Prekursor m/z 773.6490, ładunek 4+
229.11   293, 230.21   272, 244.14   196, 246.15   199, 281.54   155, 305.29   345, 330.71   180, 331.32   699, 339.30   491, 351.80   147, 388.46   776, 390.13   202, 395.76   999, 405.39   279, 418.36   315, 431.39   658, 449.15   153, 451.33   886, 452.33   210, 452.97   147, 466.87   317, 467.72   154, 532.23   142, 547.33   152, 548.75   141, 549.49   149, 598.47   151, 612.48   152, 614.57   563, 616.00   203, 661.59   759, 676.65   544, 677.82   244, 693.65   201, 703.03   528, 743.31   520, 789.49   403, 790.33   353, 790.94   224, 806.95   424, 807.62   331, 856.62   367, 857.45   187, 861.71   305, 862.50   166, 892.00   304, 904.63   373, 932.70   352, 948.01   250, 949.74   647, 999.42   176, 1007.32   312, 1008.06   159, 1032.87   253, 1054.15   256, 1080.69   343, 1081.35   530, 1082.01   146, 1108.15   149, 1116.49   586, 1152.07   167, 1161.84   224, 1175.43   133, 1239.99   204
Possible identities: {"(ac)-ADK(tmtpro)EAAFDDAVEERVINEEYK(tmtpro)": "very strong, 99%"}
Elemental formula: C123[13C]14H213N29[15N]4O47
Monoisotopic mass: 3090.5643 Da
Explained intensity: 51%
Protein: Histone-binding protein RBBP4 (Rbbp4, Q60972)
Residues: 2-22
Organism: Mus musculus
Precursor neutral mass: 3090.567 Da
Order not shown by the fragments: A1-D2, E12-I16, N17-E18
Explained peaks: 229.11: b2 | 331.32: b3 2+ | 395.76: b4 2+ | 431.39: b5 2+ | 451.33: y1 | 452.33: y1 13C | 466.87: b6 2+ | 614.57: y2 | 661.59: b3 | 703.03: b16 3+ | 743.31: y3 | 806.95: y10 2+ | 856.62: y11 2+ | 861.71: b5 | 892.00: y12 2+ | 932.70: b6 | 949.74: y13 2+ | 1007.32: y14 2+ | 1080.69: y15 2+ | 1116.49: y16 2+ | 1152.07: y17 2+ | 1175.43: b18 2+ | 1239.99: b19 2+

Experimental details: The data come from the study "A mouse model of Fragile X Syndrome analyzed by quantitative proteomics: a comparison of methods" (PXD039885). The origin of the sample is Mus musculus. Cryopulverized cerebellum lysed by sonication, DTT/CAA, SP3 cleanup and on-bead Trypsin/LysC digestion; TMTpro labeling and high pH reverse phase fractionation; EASY-nLC 1200, 50 cm EASY-Spray column, Orbitrap Eclipse with MS2, SPS-MS3 or RTS-MS3 acquisition. The digestion used trypsin. Note that the data were acquired on Orbitrap Eclipse with HCD fragmentation. Fragment masses are of low resolution, good to about 0.5 m/z.